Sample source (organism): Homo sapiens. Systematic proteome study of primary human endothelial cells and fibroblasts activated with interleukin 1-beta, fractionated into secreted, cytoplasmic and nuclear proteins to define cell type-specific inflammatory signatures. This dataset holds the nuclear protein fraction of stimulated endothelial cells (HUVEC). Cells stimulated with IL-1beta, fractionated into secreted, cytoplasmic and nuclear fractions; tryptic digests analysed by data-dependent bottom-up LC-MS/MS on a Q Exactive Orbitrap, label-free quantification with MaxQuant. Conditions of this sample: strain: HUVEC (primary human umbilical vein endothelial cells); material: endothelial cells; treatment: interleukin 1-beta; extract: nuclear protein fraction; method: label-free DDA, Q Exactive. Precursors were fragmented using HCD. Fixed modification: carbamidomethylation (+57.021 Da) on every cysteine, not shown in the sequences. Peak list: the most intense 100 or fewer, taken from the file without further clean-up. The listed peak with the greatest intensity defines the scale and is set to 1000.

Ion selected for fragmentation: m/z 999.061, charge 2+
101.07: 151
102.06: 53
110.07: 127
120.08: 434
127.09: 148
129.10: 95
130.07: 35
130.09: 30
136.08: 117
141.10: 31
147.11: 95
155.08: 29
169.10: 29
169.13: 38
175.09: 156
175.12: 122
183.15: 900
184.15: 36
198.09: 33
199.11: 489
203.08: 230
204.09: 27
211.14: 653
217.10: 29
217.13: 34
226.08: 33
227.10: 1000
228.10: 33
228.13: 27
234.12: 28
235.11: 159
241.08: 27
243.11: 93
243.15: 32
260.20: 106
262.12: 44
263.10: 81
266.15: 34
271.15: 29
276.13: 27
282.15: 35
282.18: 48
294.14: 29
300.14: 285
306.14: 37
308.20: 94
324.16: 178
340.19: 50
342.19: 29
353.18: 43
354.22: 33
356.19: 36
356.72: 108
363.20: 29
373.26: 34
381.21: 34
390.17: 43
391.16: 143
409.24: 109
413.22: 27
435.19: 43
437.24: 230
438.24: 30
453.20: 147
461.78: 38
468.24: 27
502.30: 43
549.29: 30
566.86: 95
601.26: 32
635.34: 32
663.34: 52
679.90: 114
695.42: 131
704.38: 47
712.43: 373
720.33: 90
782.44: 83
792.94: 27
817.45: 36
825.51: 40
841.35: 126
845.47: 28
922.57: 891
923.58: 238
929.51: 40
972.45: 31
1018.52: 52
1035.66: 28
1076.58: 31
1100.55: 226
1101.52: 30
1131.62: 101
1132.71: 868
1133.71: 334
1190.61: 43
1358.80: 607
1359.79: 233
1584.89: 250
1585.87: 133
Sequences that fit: {"AMPLPEPEPLPLPLEVVR": "firm, 99%"}
Modified residues: none; Molecular formula: C93H153N21O25S; Calculated monoisotopic mass: 1996.1067 Da; Backbone bonds with an ion: 12 of 17; From protein: RNA-binding protein 42 (RBM42, Q9BTD8); Taxon: Homo sapiens; Residues whose order the peaks leave open: A1-M2, P5-E6, P7-E8, P13-L14
What each peak is: 922.57 (y8), 1132.71 (y10), 1358.80 (y12), 712.43 (y6), 1133.71 (y10 M+1), 300.14 (b3), 1584.89 (y14), 923.58 (y8 M+1), 1359.79 (y12 M+1), 203.08 (b2), 437.24 (int(PLPE)), 324.16 (int(PEP)), 175.09 (a2), 453.20 (int(PEPE)), 695.42 (y6-NH3), 175.12 (y1), 679.90 (y12++), 566.86 (y10++), 308.20 (int(PLP)), 102.06 (Imm-E), 663.34 (int(PLPEPE)), 340.19 (int(LPE)), 502.30 (y4), 825.51 (y7), 306.14 (int(PEP-H2O)), 373.26 (y3), 438.24 (int(PLPE) M+1), 342.19 (int(MPL)), 1035.66 (y9), 792.94 (y14++), 413.22 (b4), 204.09 (b2 M+1)